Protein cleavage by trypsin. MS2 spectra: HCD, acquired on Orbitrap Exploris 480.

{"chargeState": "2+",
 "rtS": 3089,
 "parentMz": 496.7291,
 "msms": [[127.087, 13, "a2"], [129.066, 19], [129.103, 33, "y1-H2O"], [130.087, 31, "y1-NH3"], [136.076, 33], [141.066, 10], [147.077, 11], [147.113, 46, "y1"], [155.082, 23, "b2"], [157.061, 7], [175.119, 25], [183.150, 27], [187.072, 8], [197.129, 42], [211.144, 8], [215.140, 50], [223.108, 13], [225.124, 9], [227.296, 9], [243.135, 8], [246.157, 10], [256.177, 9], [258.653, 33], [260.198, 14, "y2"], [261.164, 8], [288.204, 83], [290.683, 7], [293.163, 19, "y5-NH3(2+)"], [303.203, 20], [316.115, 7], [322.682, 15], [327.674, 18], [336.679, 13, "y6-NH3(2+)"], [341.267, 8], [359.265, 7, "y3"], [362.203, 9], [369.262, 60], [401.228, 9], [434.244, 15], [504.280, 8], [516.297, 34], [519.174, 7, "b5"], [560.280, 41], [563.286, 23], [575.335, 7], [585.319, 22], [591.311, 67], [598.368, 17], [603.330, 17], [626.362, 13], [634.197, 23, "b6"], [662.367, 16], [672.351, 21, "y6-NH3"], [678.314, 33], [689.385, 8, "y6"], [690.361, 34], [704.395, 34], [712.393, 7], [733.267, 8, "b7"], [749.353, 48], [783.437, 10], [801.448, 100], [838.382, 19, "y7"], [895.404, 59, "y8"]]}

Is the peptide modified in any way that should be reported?
Yes: methylthio (MMTS) blocking on C3.

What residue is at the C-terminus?
It is lysine (K).

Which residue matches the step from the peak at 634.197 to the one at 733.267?
The spacing comes out at 99.070. That corresponds to valine (V), residue mass 99.068.

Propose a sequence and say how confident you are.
{"PGC[+45.9877]SQDVLK": 0.99}

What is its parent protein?
Pyrophosphate--fructose 6-phosphate 1-phosphotransferase subunit alpha 1 (PFP-ALPHA1, Q9SYP2), residues 584 to 592; number of other genes with the same peptide: 2.

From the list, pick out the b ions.
b2, b5, b6 and b7.

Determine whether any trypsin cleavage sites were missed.
Zero.

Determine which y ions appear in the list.
y1, y2, y3, y6, y7 and y8.